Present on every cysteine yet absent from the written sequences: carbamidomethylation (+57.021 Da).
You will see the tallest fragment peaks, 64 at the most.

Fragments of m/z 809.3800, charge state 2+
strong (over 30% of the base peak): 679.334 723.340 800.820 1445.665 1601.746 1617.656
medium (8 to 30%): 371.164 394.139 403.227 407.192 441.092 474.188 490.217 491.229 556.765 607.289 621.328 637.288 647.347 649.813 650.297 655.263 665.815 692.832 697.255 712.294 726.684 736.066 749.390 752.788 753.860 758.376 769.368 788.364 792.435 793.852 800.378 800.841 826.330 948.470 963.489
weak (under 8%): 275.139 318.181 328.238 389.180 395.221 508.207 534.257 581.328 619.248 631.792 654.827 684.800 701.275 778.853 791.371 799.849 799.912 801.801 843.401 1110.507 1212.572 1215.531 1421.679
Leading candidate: TAFSTM[+15.9949]GNLFELDR (0.99)
Backbone bonds with an ion: 9 of 13
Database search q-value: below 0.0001
Source protein: Iron-containing alcohol dehydrogenase (Amuc_1911, B2UNK9)
Neutral mass: 1616.745 Da
Order not shown by the fragments: T1-A2, F10-E11, L12-R14
Annotated peaks: 403.227 y3, 679.334 y5, 792.435 y6, 963.489 y8, 1110.507 y9, 649.813 y11^2, 1445.665 y12, 723.340 y12^2, 407.192 b4, 655.263 b6, 712.294 b7, 826.330 b8, 1215.531 b11, 389.180 b4-H2O, 800.378 precursor-H2O^2

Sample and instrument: The sample is from Akkermansia muciniphila ATCC BAA-835. The study asks how glycans shape growth and protein expression of Akkermansia muciniphila, Bifidobacterium breve and Bifidobacterium longum in monoculture and pairwise co-culture. Cultures were grown anaerobically for 24 h in BHI base medium alone or with glucose + N-acetylglucosamine, mucin or arabinoxylan, with three biological replicates each, and analysed by label-free proteomics. Sample conditions: strain: ATCC BAA-835; treatment: monoculture; medium: BHI base medium; material: cell pellet; time: 24 h. For digestion, trypsin was used. Spectra from timsTOF Pro.